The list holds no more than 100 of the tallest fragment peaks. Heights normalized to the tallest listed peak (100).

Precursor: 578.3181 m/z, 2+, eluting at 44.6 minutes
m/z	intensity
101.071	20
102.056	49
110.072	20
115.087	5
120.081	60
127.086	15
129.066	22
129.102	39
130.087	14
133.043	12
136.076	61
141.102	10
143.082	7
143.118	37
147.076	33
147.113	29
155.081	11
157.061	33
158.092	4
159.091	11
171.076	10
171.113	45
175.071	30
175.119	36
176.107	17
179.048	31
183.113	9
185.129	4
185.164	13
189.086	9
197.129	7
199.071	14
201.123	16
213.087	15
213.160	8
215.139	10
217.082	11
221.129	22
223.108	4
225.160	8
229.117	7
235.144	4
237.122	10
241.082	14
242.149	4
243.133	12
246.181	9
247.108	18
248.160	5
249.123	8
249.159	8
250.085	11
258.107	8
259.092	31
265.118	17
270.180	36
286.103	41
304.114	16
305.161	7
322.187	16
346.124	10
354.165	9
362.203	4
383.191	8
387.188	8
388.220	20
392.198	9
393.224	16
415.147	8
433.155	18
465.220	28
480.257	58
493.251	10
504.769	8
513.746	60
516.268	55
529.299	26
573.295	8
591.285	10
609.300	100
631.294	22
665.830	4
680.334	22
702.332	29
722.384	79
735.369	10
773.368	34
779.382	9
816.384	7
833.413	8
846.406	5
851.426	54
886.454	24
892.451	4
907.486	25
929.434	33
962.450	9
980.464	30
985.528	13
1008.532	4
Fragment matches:
- y1 +R, 175.119
- y4 +HFG, 516.268
- y5 +N[+0.9840], 631.294
- y6 +A, 702.332
- y7 +A, 773.368
- y7(2+), 387.188
- y8 +L, 886.454
- y9 +V, 985.528
- b2 +AV, 171.113
- b3 +V, 270.180
- y1-17, 158.092
- a2, 143.118
- int AAN[+0.9840], 258.107
- imm H, 110.072
- imm F, 120.081
First choice: AVVLAAN[+0.9840]HFGR, probability 0.98
Modifications: deamidation on N7; Chemical formula: C52H82N16O14; Precursor mass error: +1.7 ppm; Matched intensity: 22%; Backbone bonds with an ion: 7 of 10; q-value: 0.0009; Source protein: NAD(P) transhydrogenase, mitochondrial (NNT, Q13423); Stretches of unproven order: A1-V2, H8-G10

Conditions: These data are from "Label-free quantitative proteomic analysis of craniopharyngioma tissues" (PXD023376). In terms of species, the sample is from Homo sapiens. Sample conditions: material: tumor tissue; clinical group: papillary craniopharyngioma. The sample was digested using trypsin. The peptide ions were fragmented by HCD; the mass spectrometer was Q Exactive Plus.